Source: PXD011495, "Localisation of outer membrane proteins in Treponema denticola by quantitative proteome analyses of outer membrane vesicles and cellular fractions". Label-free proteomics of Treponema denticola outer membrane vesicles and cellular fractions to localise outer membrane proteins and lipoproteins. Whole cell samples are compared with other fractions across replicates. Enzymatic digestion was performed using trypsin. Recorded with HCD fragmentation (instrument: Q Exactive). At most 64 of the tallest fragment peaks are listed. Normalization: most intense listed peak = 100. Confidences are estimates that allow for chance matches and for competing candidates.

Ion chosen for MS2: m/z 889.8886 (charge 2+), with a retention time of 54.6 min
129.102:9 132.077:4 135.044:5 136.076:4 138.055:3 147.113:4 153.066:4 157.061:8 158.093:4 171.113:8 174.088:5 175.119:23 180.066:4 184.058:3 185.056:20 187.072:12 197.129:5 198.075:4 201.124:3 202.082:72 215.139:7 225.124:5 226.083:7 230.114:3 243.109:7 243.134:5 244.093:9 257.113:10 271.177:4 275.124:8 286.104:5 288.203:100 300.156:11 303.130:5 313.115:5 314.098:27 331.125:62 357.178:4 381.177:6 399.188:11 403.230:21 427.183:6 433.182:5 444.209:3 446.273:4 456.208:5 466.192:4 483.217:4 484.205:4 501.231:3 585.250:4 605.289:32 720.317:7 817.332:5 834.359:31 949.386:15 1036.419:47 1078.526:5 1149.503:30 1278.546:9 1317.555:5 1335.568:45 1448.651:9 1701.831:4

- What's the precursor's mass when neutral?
  (m/z − 1.00728) × 2 = 1777.763 Da.

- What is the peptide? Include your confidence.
  SNELGELSDNDSDDLR - high

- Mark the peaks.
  {"175.119": "y1", "288.203": "y2", "403.230": "y3", "605.289": "y5", "720.317": "y6", "834.359": "y7", "949.386": "y8", "1036.419": "y9", "1149.503": "y10", "1278.546": "y11", "1335.568": "y12", "1448.651": "y13", "202.082": "b2", "331.125": "b3", "444.209": "b4", "501.231": "b5", "158.093": "y1-NH3", "271.177": "y2-NH3", "817.332": "y7-NH3", "466.192": "y8-H2O++", "1317.555": "y12-H2O", "185.056": "b2-NH3", "313.115": "b3-H2O", "314.098": "b3-NH3", "427.183": "b4-NH3", "483.217": "b5-H2O", "484.205": "b5-NH3", "174.088": "a2", "303.130": "a3", "171.113": "internal LG", "187.072": "internal GE", "201.124": "internal LS", "215.139": "internal EL-CO", "225.124": "internal EL-H2O", "226.083": "internal NE-H2O", "243.134": "internal EL", "244.093": "internal NE", "300.156": "internal ELG", "357.178": "internal NEL"}

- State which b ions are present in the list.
  b2, b3, b4 and b5.

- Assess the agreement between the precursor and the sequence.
  Against the calculated m/z of 889.8874, the error is +1.4 ppm.

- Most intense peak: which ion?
  The peak at m/z 288.203 is assigned to y2, which represents the last 2 residues (LR), charge 1+.